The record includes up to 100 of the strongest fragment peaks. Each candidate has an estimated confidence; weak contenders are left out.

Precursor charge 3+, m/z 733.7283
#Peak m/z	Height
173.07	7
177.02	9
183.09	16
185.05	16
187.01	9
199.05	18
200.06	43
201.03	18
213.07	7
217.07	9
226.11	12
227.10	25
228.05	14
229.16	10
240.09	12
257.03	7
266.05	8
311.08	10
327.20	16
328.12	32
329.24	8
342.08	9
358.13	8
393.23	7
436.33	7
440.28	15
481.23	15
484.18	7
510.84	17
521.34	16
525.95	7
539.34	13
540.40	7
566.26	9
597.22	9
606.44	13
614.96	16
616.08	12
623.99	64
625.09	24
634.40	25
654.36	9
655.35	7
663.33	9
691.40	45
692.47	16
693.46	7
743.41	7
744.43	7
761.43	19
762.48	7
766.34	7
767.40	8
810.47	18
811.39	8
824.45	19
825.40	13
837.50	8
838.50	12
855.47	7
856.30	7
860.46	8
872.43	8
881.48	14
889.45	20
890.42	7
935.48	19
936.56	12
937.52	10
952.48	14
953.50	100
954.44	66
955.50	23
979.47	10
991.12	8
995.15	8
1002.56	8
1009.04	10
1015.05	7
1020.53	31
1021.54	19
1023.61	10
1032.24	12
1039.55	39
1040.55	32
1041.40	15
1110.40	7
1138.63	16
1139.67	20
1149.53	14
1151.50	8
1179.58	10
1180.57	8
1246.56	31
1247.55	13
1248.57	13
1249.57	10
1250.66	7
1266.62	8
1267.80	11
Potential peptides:
* R(+10)ILAGLGFDPEMQNR(+10)PTQK(+8) - 99%
Modified residues: a heavy SILAC label on R1, a heavy SILAC label on R15 and a heavy SILAC label on K19; Calculated mass: 2198.1624 Da; Precursor error: +0.3 ppm; Explained intensity: 43%; Bond coverage: 11 of 18; From protein: ATP-binding cassette sub-family F member 1 (ABCF1, Q8NE71); Residues: 433-451; Neutral mass: 2198.163 Da; Order taken from the database: R1-L3, A4-G5, N14-R15, P16-K19
Explained peaks:
266.05 → y2-NH3+
393.23 → b3+
481.23 → y4+
510.84 → y8++
521.34 → b5+
525.95 → b10++
623.99 → y10++
634.40 → b6+
691.40 → b7+
692.47 → b7+ 13C
743.41 → y6-H2O+
744.43 → y6-NH3+
761.43 → y6+
762.48 → y6+ 13C
810.47 → a8+
838.50 → b8+
872.43 → y7-NH3+
889.45 → y7+
890.42 → y7+ 13C
935.48 → b9-H2O+
936.56 → b9-H2O+ 13C
953.50 → b9+
954.44 → b9+ 13C
1002.56 → y8-H2O+
1020.53 → y8+
1021.54 → y8+ 13C
1149.53 → y9+
1179.58 → b11+
1180.57 → b11+ 13C
1246.56 → y10+
1247.55 → y10+ 13C

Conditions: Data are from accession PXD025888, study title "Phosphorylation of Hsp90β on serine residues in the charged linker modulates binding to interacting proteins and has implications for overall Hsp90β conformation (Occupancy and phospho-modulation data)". The sample analysed here came from Homo sapiens. Acquisition instrument: Orbitrap Fusion. Fragment m/z values are accurate only to about 0.5.